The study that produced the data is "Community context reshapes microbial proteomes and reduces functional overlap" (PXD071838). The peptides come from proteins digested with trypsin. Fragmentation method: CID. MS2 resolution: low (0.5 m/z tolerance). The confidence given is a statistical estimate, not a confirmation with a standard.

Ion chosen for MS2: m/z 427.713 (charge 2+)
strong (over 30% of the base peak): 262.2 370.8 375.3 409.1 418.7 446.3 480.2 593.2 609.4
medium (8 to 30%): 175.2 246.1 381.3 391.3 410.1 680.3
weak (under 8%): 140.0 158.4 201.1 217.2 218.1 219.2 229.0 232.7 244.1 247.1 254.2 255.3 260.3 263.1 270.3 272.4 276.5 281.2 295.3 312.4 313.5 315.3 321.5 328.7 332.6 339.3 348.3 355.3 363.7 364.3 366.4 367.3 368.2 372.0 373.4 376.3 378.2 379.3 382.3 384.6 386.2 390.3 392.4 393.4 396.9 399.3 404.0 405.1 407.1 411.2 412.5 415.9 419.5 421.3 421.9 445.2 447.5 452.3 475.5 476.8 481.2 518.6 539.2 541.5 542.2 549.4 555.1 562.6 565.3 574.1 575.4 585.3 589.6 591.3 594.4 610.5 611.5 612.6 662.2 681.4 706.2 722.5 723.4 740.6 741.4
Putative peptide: GGMYAISR
Chance of being right: 99%
Other contenders: none in contention
Modifications: none
Calculated monoisotopic mass: 853.4116 Da
Share of listed intensity explained: 80%
Taxon: Butyrivibrio fibrisolvens
Order not shown by the fragments: none
Peak identities: 175.2 is y1, 244.1 is y2-H2O, 246.1 is b3, 262.2 is y2, 370.8 is y6^2+, 375.3 is y3, 376.3 is y3 iso1, 381.3 is a4, 391.3 is b4-H2O, 399.3 is y7^2+, 409.1 is b4, 418.7 is prec-H2O^2+, 446.3 is y4, 447.5 is y4 iso1, 480.2 is b5, 481.2 is b5 iso1, 565.3 is a6, 591.3 is y5-H2O, 593.2 is b6, 594.4 is b6 iso1, 609.4 is y5, 610.5 is y5 iso1, 680.3 is b7, 681.4 is b7 iso1, 722.5 is y6-H2O, 723.4 is y6-NH3